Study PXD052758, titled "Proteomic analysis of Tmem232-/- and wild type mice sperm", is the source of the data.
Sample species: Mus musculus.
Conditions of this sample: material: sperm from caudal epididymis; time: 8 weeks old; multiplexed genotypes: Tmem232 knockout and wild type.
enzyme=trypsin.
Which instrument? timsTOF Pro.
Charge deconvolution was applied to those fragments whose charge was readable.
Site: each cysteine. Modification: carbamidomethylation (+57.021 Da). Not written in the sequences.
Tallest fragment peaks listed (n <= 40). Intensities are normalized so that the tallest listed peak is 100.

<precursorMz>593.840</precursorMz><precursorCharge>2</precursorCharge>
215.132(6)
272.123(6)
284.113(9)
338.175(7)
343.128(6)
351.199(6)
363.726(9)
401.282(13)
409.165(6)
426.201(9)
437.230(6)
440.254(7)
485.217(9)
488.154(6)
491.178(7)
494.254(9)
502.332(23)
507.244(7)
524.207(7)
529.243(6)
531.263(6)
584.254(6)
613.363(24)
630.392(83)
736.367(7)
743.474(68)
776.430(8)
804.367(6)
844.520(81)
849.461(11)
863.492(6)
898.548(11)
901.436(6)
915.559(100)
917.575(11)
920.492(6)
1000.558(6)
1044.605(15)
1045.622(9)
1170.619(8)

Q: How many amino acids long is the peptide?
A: 11 residues.

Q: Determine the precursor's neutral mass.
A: Computed: 1185.665 Da. Method: (m/z − 1.00728) × 2.

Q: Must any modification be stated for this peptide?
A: Modifications to report: none.

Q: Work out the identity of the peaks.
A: {"y3 +LLR": 401.282, "y4 +T": 502.332, "y5 +Q": 630.392, "y6 +L": 743.474, "y7 +T": 844.520, "y8 +A": 915.559, "y9 +E": 1044.605, "b3 +AAE": 272.123, "y5-NH3": 613.363, "y6-NH3(2+)": 363.726, "b5-H2O": 426.201}

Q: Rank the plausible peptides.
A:
1) AAEATLQTLLR (99%)